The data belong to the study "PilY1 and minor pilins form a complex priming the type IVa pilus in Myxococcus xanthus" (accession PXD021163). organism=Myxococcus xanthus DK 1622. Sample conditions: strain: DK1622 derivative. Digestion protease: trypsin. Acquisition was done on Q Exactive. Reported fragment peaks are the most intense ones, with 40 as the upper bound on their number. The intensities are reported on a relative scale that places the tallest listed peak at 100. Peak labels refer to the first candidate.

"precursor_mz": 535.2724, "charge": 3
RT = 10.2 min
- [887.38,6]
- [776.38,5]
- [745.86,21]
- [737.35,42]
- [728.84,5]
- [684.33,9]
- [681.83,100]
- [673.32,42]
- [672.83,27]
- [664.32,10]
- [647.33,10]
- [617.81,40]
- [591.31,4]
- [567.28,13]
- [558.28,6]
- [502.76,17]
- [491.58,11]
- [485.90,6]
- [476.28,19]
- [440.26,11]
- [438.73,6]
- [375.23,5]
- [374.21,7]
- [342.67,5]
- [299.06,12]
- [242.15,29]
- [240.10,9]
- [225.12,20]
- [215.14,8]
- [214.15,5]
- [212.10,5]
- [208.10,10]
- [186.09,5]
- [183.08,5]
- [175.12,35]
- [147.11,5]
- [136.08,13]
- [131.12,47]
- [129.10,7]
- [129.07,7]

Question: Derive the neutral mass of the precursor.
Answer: With 1.00728 as the proton mass, (m/z − 1.00728) × 3 = 1602.795 Da.

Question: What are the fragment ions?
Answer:
ion	m/z
y1 +R	175.12
y3 +TV	375.23
y4 +T	476.28
y5 +D	591.31
y6++ +R	374.21
y7++ +E	438.73
y8++ +Q	502.76
y9++ +E	567.28
y10++ +T	617.81
y11++ +Q	681.83
y12++ +Q	745.86
b2 +LQ	242.15
y9-H2O++	558.28
y11-H2O++	672.83
y11-NH3++	673.32
y12-NH3++	737.35
b2-NH3	225.12
a2	214.15

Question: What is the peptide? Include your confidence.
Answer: LQQTEQERDTTVR [99%]

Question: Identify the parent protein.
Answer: Adventurous-gliding motility protein Z (aglZ, Q1D823), residues 414 to 426.

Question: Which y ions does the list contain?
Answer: y1, y3, y4, y5, y6, y7, y8, y9, y10, y11 and y12.

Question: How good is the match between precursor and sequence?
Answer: Expected m/z 535.2727; deviation -0.5 ppm.